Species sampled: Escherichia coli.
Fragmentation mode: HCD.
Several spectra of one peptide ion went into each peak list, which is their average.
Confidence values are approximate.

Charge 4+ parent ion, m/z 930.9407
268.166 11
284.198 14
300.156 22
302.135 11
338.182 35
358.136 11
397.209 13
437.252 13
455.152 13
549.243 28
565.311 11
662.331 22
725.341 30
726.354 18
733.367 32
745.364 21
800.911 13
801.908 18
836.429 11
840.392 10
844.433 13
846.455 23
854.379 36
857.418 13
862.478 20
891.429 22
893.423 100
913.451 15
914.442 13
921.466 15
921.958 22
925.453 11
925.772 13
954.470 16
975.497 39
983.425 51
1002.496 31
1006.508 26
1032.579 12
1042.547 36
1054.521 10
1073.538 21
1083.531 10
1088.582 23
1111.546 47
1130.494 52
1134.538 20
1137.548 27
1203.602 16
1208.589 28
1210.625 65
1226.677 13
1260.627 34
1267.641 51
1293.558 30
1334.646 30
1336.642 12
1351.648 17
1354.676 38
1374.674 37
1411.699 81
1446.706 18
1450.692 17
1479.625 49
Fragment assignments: 338.182 (y2); 437.252 (y3); 565.311 (y4); 725.341 (y5); 854.379 (y6); 983.425 (y7); 1130.494 (y8); 1293.558 (y9); 1479.625 (y11); 1042.547 (b10); 1226.677 (b12); 836.429 (b16++); 268.166 (internal PLG); 726.354 (y5 isotope)
What it could be:
* VVMEKPLGTSLATSQEIN[+0.9840]DQVGEYFEEC[+57.0215]QVYR 85%
* VVMEKPLGTSLATSQEINDQ[+0.9840]VGEYFEEC[+57.0215]QVYR 5%
PTMs: deamidation on N18 and carbamidomethylation on C28
Monoisotopic mass: 3719.7335 Da
Explained intensity: 24%
Backbone bonds with an ion: 12 of 31
Taxon: Escherichia coli
Residues whose order the peaks leave open: V1-S10, L11-A12, T13-E16, I17-V21, G22-E23, Y31-R32